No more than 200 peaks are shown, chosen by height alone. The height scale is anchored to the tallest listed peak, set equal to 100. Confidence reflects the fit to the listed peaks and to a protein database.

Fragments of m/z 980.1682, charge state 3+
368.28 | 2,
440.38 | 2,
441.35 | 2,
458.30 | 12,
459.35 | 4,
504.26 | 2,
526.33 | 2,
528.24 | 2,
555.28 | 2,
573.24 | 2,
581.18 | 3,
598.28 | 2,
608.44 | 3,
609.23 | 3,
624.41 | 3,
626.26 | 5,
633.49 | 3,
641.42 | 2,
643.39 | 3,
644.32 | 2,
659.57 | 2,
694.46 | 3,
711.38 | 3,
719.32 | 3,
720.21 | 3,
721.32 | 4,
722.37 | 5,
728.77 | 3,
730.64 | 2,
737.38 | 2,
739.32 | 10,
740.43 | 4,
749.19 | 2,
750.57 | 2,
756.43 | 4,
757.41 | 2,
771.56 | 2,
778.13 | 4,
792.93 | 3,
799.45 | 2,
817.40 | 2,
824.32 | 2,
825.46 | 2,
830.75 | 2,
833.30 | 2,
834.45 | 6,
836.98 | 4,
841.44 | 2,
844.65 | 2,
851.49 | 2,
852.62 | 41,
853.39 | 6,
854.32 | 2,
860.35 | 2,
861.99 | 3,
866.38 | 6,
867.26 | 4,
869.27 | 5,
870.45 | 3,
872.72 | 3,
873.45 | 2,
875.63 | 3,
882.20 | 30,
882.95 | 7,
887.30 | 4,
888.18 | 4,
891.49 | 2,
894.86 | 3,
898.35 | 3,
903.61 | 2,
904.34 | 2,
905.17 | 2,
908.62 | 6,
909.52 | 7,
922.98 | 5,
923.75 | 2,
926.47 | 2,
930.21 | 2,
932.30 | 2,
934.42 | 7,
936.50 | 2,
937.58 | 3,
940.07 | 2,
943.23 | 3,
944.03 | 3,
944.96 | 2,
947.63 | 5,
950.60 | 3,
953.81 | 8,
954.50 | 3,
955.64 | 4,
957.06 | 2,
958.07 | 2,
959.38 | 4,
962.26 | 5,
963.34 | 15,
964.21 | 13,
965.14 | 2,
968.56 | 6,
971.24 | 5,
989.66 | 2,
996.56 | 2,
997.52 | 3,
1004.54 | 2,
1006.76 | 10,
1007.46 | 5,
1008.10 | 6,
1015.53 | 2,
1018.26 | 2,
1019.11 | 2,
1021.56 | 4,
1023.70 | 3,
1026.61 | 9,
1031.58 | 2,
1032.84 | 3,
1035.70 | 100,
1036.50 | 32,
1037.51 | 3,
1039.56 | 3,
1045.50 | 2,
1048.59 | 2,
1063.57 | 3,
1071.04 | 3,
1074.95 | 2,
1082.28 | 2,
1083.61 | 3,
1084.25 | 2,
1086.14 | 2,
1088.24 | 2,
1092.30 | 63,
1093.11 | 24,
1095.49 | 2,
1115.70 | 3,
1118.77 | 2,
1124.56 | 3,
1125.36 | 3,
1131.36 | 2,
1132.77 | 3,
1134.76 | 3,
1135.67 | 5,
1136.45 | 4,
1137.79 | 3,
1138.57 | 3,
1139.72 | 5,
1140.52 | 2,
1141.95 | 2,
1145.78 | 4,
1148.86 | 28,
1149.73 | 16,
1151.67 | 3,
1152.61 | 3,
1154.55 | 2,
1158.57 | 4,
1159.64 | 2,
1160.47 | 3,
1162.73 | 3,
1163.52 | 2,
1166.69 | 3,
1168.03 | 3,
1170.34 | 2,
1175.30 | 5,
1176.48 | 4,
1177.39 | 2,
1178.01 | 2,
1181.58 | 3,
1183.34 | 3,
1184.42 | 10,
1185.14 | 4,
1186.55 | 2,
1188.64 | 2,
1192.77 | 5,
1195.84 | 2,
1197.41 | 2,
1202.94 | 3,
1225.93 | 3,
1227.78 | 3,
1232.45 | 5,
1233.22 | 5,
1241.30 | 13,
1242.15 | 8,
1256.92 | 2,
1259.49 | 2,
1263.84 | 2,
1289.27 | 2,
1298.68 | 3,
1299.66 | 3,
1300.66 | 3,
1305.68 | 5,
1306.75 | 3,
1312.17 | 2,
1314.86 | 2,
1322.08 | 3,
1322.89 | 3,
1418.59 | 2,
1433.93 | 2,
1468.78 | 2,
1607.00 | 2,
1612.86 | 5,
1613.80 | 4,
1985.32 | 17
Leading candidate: LDDNNALLGSYPIDDGMIIHVVDPTIK (confidence 0.99)
Calculated monoisotopic mass: 2937.4794 Da | Precursor error: +1.2 ppm | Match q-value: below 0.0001 | Residues whose order the peaks leave open: L1-N5, G9-S10, P12-D15, G16-M17, I18-H20, V21-K27
Ions assigned: y4 or b4 = 458.30 | b6 = 643.39 | b6 iso1 = 644.32 | b7-NH3 = 739.32 | b7-NH3 iso1 = 740.43 | b7 = 756.43 | b7 iso1 = 757.41 | y7 = 771.56 | b8-NH3 = 852.62 | y16^2 = 882.20 | y17^2 = 963.34 | y18^2 or b19-H2O^2 = 1006.76 | y19-H2O^2 = 1026.61 | y19^2 = 1035.70 | y20^2 = 1092.30 | y10 = 1134.76 | y21^2 = 1148.86 | y22^2 = 1184.42 | b23^2 or y23^2 = 1241.30 | y12 = 1322.89

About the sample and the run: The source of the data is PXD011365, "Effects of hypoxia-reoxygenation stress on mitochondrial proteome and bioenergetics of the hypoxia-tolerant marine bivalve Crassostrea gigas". Taxon: Magallana gigas. Recorded for this sample: material: gill mitochondria; extract: phosphoprotein-enriched mitochondrial proteins. Digest: trypsin. MS2 resolution: low (0.5 m/z tolerance).